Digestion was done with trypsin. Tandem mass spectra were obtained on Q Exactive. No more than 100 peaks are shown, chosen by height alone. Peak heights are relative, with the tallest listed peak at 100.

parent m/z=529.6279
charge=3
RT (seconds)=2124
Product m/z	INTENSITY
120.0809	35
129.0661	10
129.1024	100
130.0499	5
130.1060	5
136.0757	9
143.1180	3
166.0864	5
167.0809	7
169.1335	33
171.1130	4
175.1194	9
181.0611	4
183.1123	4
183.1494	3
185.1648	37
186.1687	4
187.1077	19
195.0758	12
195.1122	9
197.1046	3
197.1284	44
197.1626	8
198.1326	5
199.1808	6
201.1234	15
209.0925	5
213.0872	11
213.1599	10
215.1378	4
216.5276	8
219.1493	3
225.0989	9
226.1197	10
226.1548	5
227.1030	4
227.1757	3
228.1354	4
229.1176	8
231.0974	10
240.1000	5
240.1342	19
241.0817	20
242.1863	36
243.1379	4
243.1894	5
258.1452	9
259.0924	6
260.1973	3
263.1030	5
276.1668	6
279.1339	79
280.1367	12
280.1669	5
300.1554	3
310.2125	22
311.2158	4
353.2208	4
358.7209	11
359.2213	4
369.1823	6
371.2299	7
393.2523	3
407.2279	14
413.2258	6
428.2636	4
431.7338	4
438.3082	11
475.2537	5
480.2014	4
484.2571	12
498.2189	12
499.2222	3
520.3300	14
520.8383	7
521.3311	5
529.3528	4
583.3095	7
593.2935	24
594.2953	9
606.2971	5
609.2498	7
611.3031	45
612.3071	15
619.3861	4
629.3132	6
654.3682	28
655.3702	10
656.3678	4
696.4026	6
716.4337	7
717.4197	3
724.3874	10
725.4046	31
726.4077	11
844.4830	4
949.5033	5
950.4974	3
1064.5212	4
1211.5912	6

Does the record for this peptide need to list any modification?
None to report.

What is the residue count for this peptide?
It has 13 residues.

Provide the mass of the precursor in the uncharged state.
1585.862 Da = 3 × (m/z − 1.00728).

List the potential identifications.
EEEKLIEPVLKPY - secure

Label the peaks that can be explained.
Imm-Y: 136.08
a(2)+: 231.10
b(2)-H2O+: 241.08
b(2)+: 259.09
y(2)+: 279.13
y(2)+ iso1: 280.14
PVL internal: 310.21
PVL internal iso1: 311.22
EKL-H2O internal: 353.22
y(6)++: 358.72
y(6)++ iso1: 359.22
EKL internal: 371.23
y(3)+: 407.23
PVLK internal: 438.31
b(4)-H2O+: 498.22
b(4)-H2O+ iso1: 499.22
b(5)-H2O+: 611.30
b(5)-H2O+ iso1: 612.31
y(5)+: 619.39
b(5)+: 629.31
y(6)+: 716.43
b(6)-H2O+: 724.39

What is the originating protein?
geranylgeranyl diphosphate synthase (AA0117_g9093, A0A4Q4N8L2, Alternaria alternata), residues 212 to 224 (other genes whose proteins hold it: 1).

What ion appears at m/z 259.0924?
At m/z 259.0924 the ion is b(2)+, which denotes the first 2 residues (EE), charge 1+.

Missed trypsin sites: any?
1 skipped, after K4.

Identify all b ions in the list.
b2 and b5.